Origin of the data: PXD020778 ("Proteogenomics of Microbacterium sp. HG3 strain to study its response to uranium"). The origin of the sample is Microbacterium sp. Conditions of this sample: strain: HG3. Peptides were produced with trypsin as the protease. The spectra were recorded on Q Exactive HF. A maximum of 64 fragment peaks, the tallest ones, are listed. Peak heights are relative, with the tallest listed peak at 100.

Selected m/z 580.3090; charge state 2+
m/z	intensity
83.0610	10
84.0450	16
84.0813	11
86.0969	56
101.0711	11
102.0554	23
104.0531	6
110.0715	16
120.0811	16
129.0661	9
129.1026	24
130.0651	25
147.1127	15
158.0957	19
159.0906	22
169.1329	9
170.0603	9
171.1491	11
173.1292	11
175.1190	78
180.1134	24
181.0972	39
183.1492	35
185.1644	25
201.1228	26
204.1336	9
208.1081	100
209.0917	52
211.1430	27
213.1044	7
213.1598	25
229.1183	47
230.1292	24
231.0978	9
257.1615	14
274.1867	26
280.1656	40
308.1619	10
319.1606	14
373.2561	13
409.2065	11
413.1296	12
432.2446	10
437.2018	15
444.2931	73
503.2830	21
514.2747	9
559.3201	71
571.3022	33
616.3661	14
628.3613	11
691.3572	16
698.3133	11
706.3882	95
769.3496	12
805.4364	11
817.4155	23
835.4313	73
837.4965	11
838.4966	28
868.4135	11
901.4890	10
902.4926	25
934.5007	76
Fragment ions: 175.1190 y1; 274.1867 y2; 373.2561 y3; 444.2931 y4; 559.3201 y5; 280.1656 y5^2+; 706.3882 y6; 835.4313 y7; 934.5007 y8; 257.1615 y2-NH3; 817.4155 y7-H2O; 208.1081 b2-H2O; 209.0917 b2-NH3; 308.1619 b3-NH3; 437.2018 b4-NH3; 698.3133 b6-H2O; 769.3496 b7-H2O; 868.4135 b8-H2O; 101.0711 a1; 571.3022 precursor-H2O^2+; 201.1228 internal VE-CO; 229.1183 internal VE; 84.0450 immonium E-H2O; 102.0554 immonium E; 120.0811 immonium F
Leading candidate: QPVEFDAVVR
Reliability: 0.99
Modified residues: none; Chemical formula: C52H82N14O16; Calculated monoisotopic mass: 1158.6033 Da; Precursor error: +0.1 ppm; Intensity explained: 59%; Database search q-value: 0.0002; Observed mass: 1158.603 Da; Stretches of unproven order: Q1-P2